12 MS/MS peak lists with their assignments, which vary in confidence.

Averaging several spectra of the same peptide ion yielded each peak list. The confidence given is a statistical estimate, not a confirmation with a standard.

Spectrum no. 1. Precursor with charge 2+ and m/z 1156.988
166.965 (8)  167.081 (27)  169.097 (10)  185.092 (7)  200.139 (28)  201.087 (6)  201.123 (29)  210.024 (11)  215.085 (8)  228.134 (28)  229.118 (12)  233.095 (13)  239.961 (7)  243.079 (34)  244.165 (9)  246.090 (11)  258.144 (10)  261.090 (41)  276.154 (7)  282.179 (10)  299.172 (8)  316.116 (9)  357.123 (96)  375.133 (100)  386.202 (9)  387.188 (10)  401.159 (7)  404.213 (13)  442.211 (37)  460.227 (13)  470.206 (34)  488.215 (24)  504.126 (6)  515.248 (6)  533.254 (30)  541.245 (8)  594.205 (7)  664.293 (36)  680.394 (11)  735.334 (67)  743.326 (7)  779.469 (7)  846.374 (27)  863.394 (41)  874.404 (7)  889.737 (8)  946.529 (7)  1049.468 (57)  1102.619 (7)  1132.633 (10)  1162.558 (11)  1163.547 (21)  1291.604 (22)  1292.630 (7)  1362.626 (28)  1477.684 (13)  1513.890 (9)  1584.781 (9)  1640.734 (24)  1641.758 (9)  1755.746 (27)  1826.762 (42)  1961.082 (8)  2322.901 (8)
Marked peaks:
| m/z | ion |
|---|---|
| 258.144 | y2-H2O |
| 276.154 | y2 |
| 316.116 | DAE internal |
| 386.202 | y3-H2O |
| 387.188 | y3-NH3 |
| 404.213 | y3 |
| 515.248 | y4-H2O |
| 533.254 | y4 |
| 664.293 | y5 |
| 735.334 | y6 |
| 846.374 | y7-NH3 |
| 863.394 | y7 |
| 1049.468 | y8 |
| 1162.558 | y9 |
| 1291.604 | y10 |
| 1362.626 | y11 |
| 1477.684 | y12 |
| 1640.734 | y13 |
| 1641.758 | y13 iso1 |
| 1755.746 | y14 |
| 1826.762 | y15 |
Proposed sequence: E[Glu->pyro-Glu]M[Oxidation]N[Deamidated]IADYDAELWQAMEQEK
How sure: 0.99
Matched intensity: 39%
Cleavages seen: 14 of 18
From protein: Serine hydroxymethyltransferase (glyA, P0A825)

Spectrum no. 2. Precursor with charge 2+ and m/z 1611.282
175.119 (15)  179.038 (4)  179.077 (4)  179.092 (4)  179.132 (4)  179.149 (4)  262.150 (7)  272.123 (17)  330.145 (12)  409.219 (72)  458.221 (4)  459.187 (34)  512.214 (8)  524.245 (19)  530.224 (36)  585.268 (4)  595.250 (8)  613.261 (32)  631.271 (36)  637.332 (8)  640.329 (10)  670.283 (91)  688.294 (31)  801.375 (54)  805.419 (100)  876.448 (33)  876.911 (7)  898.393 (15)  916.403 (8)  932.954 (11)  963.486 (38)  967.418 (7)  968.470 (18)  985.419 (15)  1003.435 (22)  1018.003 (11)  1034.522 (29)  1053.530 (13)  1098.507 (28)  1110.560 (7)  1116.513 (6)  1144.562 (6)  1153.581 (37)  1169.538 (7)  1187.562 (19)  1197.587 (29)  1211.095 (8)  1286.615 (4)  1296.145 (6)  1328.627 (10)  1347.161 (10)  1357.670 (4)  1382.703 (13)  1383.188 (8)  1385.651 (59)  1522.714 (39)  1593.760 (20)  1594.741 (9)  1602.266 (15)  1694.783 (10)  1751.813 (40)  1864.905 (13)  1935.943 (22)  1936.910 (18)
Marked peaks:
| m/z | ion |
|---|---|
| 175.119 | y1 |
| 262.150 | y2 |
| 272.123 | AEA internal |
| 330.145 | b3 |
| 409.219 | y3 |
| 459.187 | b4 |
| 512.214 | b5-H2O |
| 524.245 | y4 |
| 530.224 | b5 |
| 613.261 | b6-H2O |
| 631.271 | b6 |
| 637.332 | y5 |
| 670.283 | b7-H2O |
| 688.294 | b7 |
| 801.375 | b8 |
| 805.419 | y7 |
| 876.448 | y8 |
| 898.393 | b9-H2O |
| 916.403 | b9 |
| 932.954 | y18(2+) |
| 963.486 | y9 |
| 968.470 | y19(2+) |
| 985.419 | b10-H2O |
| 1003.435 | b10 |
| 1018.003 | y20(2+) |
| 1034.522 | y10 |
| 1053.530 | y21(2+) |
| 1098.507 | b11-H2O |
| 1116.513 | b11 |
| 1153.581 | y23(2+) |
| 1169.538 | b12-H2O |
| 1187.562 | b12 |
| 1197.587 | y11 |
| 1211.095 | y24(2+) |
| 1286.615 | b13 |
| 1296.145 | y26(2+) |
| 1328.627 | y12 |
| 1357.670 | b14 |
| 1385.651 | y13 |
| 1522.714 | y14 |
| 1593.760 | y15 |
| 1594.741 | y15 iso1 |
| 1602.266 | parent-H2O(2+) |
| 1694.783 | y16 |
| 1751.813 | y17 |
| 1864.905 | y18 |
| 1935.943 | y19 |
Proposed sequence: E[Glu->pyro-Glu]FAEATGIDSLAVAIGTAHGMYASAPALDFSR
How sure: 0.99
Matched intensity: 91%
Cleavages seen: 28 of 31
From protein: D-tagatose-1,6-bisphosphate aldolase subunit GatY (gatY, P0C8J6)

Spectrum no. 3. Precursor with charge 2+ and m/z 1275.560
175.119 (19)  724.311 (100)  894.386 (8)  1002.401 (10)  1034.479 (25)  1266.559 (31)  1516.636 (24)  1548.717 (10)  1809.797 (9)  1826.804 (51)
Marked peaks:
| m/z | ion |
|---|---|
| 175.119 | y1 |
| 724.311 | y6 |
| 894.386 | y15(2+) |
| 1002.401 | y8 |
| 1034.479 | b8 |
| 1266.559 | parent-H2O(2+) |
| 1516.636 | y13 |
| 1548.717 | b13 |
| 1826.804 | b15 |
Proposed sequence: ELYEVERDGNTIEYDGMTMER
How sure: 0.90
Matched intensity: 97%
Cleavages seen: 5 of 20
From protein: Uncharacterized lipoprotein YedD (yedD, P31063)

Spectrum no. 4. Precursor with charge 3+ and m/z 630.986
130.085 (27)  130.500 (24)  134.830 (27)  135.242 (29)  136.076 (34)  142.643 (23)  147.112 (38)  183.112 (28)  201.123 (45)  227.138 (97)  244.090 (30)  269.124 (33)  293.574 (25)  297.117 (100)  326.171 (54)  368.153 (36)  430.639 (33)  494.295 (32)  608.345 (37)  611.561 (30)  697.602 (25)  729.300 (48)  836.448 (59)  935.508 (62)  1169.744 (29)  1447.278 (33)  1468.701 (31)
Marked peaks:
| m/z | ion |
|---|---|
| 130.085 | y1-NH3 |
| 136.076 | Y immonium |
| 147.112 | y1 |
| 244.090 | b2 |
| 297.117 | b3-H2O |
| 368.153 | b4-H2O |
| 494.295 | y4 |
| 608.345 | y5 |
| 729.300 | b7 |
| 836.448 | y7 |
| 935.508 | y8 |
Proposed sequence: ENAALN[Deamidated]DVQVEVNYAIK
How sure: 0.90
Matched intensity: 47%
Cleavages seen: 7 of 16
From protein: N-acetylneuraminic acid outer membrane channel protein NanC (nanC, P69856)

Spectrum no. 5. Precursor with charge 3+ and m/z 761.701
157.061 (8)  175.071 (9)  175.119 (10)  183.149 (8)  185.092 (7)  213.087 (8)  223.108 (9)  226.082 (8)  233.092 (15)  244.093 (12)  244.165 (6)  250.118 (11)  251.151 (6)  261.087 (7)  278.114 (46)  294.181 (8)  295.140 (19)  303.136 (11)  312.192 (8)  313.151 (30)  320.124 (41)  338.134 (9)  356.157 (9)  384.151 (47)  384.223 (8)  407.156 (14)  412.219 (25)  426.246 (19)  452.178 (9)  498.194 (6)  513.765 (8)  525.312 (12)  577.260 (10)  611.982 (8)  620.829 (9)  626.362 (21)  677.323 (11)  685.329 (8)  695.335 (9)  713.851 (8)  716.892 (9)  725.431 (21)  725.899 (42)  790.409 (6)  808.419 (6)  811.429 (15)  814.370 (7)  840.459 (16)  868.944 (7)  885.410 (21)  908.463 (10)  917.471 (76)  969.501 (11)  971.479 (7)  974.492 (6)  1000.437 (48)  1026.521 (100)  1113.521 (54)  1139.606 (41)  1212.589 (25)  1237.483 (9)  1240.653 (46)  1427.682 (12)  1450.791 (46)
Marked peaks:
| m/z | ion |
|---|---|
| 175.071 | a2 |
| 175.119 | y1 |
| 295.140 | PSQ-H2O internal |
| 313.151 | PSQ internal |
| 412.219 | PSQV internal |
| 685.329 | y5 |
| 814.370 | y6 |
| 885.410 | y7 |
| 1000.437 | y8 |
| 1113.521 | y9 |
| 1212.589 | y10 |
| 1427.682 | y12 |
Proposed sequence: DSAASAQKPSQVIDAEAEFYR
How sure: 0.90
Matched intensity: 23%
Cleavages seen: 8 of 20
From protein: Cysteine desulfurase (sufS, P77444)

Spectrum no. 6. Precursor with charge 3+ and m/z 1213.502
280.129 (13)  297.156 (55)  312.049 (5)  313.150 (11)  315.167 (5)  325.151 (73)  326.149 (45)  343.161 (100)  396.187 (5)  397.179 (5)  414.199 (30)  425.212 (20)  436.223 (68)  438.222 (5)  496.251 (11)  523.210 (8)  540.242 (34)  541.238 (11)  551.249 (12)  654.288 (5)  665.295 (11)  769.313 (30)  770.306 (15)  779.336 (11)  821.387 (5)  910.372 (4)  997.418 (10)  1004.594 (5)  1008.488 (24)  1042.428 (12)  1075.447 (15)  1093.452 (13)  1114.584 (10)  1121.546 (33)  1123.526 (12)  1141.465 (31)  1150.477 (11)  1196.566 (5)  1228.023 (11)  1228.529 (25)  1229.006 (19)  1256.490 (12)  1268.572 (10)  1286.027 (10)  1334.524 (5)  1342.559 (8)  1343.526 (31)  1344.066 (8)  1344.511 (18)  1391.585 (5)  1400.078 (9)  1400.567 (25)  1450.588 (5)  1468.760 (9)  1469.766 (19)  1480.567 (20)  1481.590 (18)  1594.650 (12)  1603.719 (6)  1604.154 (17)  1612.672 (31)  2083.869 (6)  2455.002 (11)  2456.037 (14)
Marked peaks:
| m/z | ion |
|---|---|
| 315.167 | a3 |
| 325.151 | b3-H2O |
| 343.161 | b3 |
| 396.187 | b4-H2O |
| 397.179 | b4-NH3 |
| 414.199 | b4 |
| 436.223 | y4 |
| 551.249 | y5 |
| 665.295 | y6 |
| 779.336 | y7 |
| 821.387 | b8-H2O |
| 910.372 | y8 |
| 997.418 | y9 |
| 1042.428 | y21(2+) |
| 1141.465 | y11 |
| 1150.477 | y23(2+) |
| 1228.529 | y25(2+) |
| 1256.490 | y12 |
| 1286.027 | y26(2+) |
| 1334.524 | y27-NH3(2+) |
| 1343.526 | y13 |
| 1344.511 | y13 iso1 |
| 1400.567 | y28(2+) |
| 1480.567 | y14 |
| 1481.590 | y14 iso1 |
| 1594.650 | b16-H2O |
| 1604.154 | y32-H2O(2+) |
| 1612.672 | b16 |
| 2083.869 | y21 |
| 2456.037 | y25 |
Proposed sequence: ENVAPN[Deamidated]NVDNN[Deamidated]GVN[Deamidated]TGSGGTMLHSDGSSMNNDGMTK
How sure: 0.40
Other possibilities: ENVAPNN[Deamidated]VDNN[Deamidated]GVN[Deamidated]TGSGGTMLHSDGSSMNNDGMTK (0.35); ENVAPNNVDN[Deamidated]N[Deamidated]GVN[Deamidated]TGSGGTMLHSDGSSMNNDGMTK (0.10)
From protein: Uncharacterized protein YbgS (ybgS, P0AAV6)

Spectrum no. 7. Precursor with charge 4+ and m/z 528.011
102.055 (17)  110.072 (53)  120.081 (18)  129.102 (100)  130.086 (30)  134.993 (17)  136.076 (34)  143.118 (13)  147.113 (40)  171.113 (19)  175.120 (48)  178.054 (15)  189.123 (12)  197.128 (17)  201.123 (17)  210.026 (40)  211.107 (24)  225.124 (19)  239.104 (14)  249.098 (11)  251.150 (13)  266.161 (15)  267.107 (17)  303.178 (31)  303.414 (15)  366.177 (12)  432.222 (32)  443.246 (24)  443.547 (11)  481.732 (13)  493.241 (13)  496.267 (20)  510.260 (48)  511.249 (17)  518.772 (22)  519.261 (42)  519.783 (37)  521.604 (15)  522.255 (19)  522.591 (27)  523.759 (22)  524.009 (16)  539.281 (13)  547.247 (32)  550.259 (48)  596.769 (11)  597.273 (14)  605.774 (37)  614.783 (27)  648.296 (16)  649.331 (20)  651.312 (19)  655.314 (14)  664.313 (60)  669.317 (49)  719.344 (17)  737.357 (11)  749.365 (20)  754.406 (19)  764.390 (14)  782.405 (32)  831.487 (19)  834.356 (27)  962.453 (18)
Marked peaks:
| m/z | ion |
|---|---|
| 102.055 | E immonium |
| 110.072 | H immonium |
| 143.118 | GI-CO internal |
| 171.113 | GI internal |
| 175.120 | y1 |
| 201.123 | VT internal |
| 249.098 | EH-H2O internal |
| 266.161 | HK internal |
| 267.107 | EH internal |
| 303.178 | y2 |
| 366.177 | VEH internal |
| 432.222 | y3 |
| 481.732 | y8(2+) |
| 493.241 | b5-H2O |
| 511.249 | b5 |
| 521.604 | b15(3+) |
| 523.759 | parent-NH3(4+) |
| 524.009 | parent-NH3(4+) iso1 |
| 547.247 | y4 |
| 550.259 | y9(2+) |
| 605.774 | y10-H2O(2+) |
| 614.783 | y10(2+) |
| 648.296 | y5 |
| 651.312 | b7-H2O |
| 655.314 | y11-H2O(2+) |
| 664.313 | y11(2+) |
| 669.317 | b7 |
| 719.344 | y6 |
| 749.365 | y13(2+) |
| 754.406 | a8 |
| 764.390 | b8-H2O |
| 782.405 | b8 |
| 834.356 | y7 |
| 962.453 | y8 |
Proposed sequence: E[Glu->pyro-Glu]N[Deamidated]GKVTGIVEHKDATDEQR
How sure: 0.99
Matched intensity: 53%
Cleavages seen: 14 of 18
From protein: Bifunctional protein GlmU (glmU, P0ACC7)

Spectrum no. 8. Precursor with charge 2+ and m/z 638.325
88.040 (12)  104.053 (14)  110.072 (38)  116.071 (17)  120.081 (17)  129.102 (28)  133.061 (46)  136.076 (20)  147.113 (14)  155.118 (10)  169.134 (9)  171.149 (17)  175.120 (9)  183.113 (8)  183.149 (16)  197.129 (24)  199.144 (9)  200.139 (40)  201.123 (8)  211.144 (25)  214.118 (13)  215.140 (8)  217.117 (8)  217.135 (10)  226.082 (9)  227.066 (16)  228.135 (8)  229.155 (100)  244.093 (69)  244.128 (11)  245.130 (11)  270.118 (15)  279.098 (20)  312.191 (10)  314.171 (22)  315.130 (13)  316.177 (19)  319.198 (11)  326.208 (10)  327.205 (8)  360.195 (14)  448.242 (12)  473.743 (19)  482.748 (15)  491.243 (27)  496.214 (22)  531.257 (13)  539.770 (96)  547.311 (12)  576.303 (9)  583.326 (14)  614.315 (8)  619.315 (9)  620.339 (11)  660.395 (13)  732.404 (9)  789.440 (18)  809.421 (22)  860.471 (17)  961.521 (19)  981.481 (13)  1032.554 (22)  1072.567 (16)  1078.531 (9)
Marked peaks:
| m/z | ion |
|---|---|
| 88.040 | a1 |
| 129.102 | y1-H2O |
| 147.113 | y1 |
| 200.139 | y2-H2O |
| 201.123 | y2-NH3 |
| 226.082 | b2-H2O |
| 227.066 | b2-NH3 |
| 244.093 | b2 |
| 244.128 | ATA internal |
| 314.171 | AEI internal |
| 315.130 | b3 |
| 319.198 | y3 |
| 448.242 | y4 |
| 547.311 | y5 |
| 660.395 | y6 |
| 789.440 | y7 |
| 860.471 | y8 |
| 961.521 | y9 |
| 1032.554 | y10 |
Proposed sequence: DQATAEIVETAK
How sure: 0.99
Matched intensity: 30%
Cleavages seen: 9 of 11
From protein: Small ribosomal subunit protein uS10 (rpsJ, P0A7R5)

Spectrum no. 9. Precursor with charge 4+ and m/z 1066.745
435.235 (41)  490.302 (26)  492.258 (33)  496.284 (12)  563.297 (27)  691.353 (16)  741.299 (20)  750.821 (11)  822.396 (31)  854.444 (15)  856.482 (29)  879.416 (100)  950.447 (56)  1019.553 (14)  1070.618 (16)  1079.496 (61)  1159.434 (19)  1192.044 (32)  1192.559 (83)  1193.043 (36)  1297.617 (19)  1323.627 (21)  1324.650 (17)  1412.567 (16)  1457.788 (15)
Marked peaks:
| m/z | ion |
|---|---|
| 435.235 | y3 |
| 492.258 | y4 |
| 563.297 | y5 |
| 691.353 | y6 |
| 741.299 | b15-H2O(2+) |
| 822.396 | y7 |
| 879.416 | y8 |
| 950.447 | y9 |
| 1079.496 | y10 |
| 1159.434 | b11 |
| 1297.617 | b26(2+) |
| 1323.627 | y12 |
| 1324.650 | y25-H2O(2+) |
| 1412.567 | b14 |
Proposed sequence: DVGENDYHGGDGPVSVTTSKPGVN[Deamidated]PLFEAMIEAGMQAGYPR
How sure: 0.80
Other possibilities: DVGEN[Deamidated]DYHGGDGPVSVTTSKPGVNPLFEAMIEAGMQAGYPR (0.10)

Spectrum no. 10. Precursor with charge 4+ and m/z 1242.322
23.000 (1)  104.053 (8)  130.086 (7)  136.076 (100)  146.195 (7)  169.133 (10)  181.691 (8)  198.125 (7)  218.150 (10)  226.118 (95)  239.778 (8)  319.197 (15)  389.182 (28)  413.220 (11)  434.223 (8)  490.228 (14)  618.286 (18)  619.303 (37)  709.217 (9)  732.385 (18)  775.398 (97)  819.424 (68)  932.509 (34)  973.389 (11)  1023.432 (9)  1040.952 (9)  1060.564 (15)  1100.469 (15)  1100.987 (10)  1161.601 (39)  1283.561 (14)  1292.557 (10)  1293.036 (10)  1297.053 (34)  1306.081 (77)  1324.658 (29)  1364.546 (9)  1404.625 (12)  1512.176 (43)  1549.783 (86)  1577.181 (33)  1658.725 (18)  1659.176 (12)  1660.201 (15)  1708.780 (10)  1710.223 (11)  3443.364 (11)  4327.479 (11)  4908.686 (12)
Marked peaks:
| m/z | ion |
|---|---|
| 104.053 | M immonium |
| 130.086 | y1-NH3 |
| 136.076 | Y immonium |
| 198.125 | PQ-CO internal |
| 218.150 | y2 |
| 226.118 | PQ internal |
| 319.197 | y3 |
| 389.182 | PQY internal |
| 434.223 | y4 |
| 490.228 | PQYT internal |
| 618.286 | PQYTQ internal |
| 619.303 | y6 |
| 732.385 | y7 |
| 775.398 | y14(2+) |
| 819.424 | y8 |
| 932.509 | y9 |
| 1060.564 | y10 |
| 1161.601 | y11 |
| 1324.658 | y12 |
| 1549.783 | y14 |
Proposed sequence: EC[Carbamidomethyl]TN[Deamidated]PAYHYEVN[Deamidated]C[Carbamidomethyl]LEYRPGTGVPVTGGMYVPQYTQLSLNADTAK
How sure: 0.90
Matched intensity: 62%
Cleavages seen: 11 of 43
From protein: Putative lipoprotein AcfD homolog (yghJ, P0CK95)

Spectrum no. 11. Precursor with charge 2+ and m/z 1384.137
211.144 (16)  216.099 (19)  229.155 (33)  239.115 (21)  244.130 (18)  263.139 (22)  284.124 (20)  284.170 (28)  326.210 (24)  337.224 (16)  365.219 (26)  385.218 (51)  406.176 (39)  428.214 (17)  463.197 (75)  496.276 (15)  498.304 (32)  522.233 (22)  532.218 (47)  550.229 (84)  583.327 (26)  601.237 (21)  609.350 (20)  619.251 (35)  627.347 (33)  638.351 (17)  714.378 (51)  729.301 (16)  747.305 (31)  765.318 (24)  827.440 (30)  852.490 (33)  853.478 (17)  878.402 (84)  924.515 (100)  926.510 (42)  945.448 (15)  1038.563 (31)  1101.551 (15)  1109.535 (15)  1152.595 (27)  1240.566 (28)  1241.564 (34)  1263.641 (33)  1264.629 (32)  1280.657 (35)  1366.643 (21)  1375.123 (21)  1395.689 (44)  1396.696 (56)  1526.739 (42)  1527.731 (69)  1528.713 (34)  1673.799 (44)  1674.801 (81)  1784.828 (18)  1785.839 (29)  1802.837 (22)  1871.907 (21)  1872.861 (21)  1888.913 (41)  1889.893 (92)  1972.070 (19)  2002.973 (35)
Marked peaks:
| m/z | ion |
|---|---|
| 211.144 | PL internal |
| 216.099 | SQ internal |
| 239.115 | TH internal |
| 284.170 | y2 |
| 385.218 | y3 |
| 406.176 | b3 |
| 463.197 | b4 |
| 498.304 | y4 |
| 522.233 | a5 |
| 532.218 | b5-H2O |
| 550.229 | b5 |
| 609.350 | y5-H2O |
| 619.251 | b6-H2O |
| 627.347 | y5 |
| 714.378 | y6 |
| 747.305 | b7-H2O |
| 765.318 | b7 |
| 878.402 | b8 |
| 924.515 | y8 |
| 945.448 | y16(2+) |
| 1038.563 | y9 |
| 1109.535 | y19(2+) |
| 1240.566 | b11 |
| 1241.564 | b11 iso1 |
| 1263.641 | y11-H2O |
| 1264.629 | y11-NH3 |
| 1375.123 | parent-H2O(2+) |
| 1396.696 | y12 |
| 1527.731 | y13 |
| 1528.713 | y13 iso1 |
| 1674.801 | y14 |
| 1784.828 | y15-H2O |
| 1785.839 | y15-NH3 |
| 1802.837 | y15 |
| 1871.907 | y16-H2O |
| 1872.861 | y16-NH3 |
| 1889.893 | y16 |
| 2002.973 | y17 |
Proposed sequence: E[Glu->pyro-Glu]FFGSSQLSQFMDQN[Deamidated]NPLSEITHK
How sure: 0.50
Other possibilities: E[Glu->pyro-Glu]FFGSSQLSQ[Deamidated]FMDQNNPLSEITHK (0.40); E[Glu->pyro-Glu]FFGSSQLSQFMDQNN[Deamidated]PLSEITHK (0.05)
From protein: DNA-directed RNA polymerase subunit beta (rpoB, P0A8V2)

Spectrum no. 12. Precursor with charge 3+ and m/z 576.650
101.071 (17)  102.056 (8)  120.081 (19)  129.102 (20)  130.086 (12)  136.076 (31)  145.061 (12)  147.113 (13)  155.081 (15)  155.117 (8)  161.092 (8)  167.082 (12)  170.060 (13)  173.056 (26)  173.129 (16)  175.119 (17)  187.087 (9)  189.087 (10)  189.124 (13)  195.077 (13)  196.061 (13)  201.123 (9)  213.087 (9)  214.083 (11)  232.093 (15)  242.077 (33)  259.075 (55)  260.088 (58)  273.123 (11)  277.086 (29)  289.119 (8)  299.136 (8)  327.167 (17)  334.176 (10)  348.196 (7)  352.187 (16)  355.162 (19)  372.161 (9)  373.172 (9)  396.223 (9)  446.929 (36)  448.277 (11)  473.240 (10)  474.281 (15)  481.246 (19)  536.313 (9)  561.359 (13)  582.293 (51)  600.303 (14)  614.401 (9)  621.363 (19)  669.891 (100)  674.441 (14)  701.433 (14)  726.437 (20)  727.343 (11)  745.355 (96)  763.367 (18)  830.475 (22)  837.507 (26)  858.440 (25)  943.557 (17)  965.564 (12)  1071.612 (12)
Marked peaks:
| m/z | ion |
|---|---|
| 101.071 | Q immonium |
| 102.056 | a1 |
| 175.119 | y1 |
| 213.087 | b2-CH4SO |
| 259.075 | b2-H2O |
| 277.086 | b2 |
| 372.161 | b3-H2O |
| 396.223 | PGIQ internal |
| 446.929 | y12(3+) |
| 536.313 | y9(2+) |
| 614.401 | y5 |
| 621.363 | y11(2+) |
| 669.891 | y12(2+) |
| 701.433 | y6 |
| 726.437 | y13(2+) |
| 830.475 | y7 |
| 943.557 | y8 |
| 1071.612 | y9 |
Proposed sequence: EM[Oxidation]LPGIQLESPKITR
How sure: 0.99
Matched intensity: 33%
Cleavages seen: 9 of 14
From protein: Uncharacterized protein YaiW (yaiW, P77562)

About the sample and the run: The sample was sourced from Escherichia coli. The peptide ions were fragmented by HCD.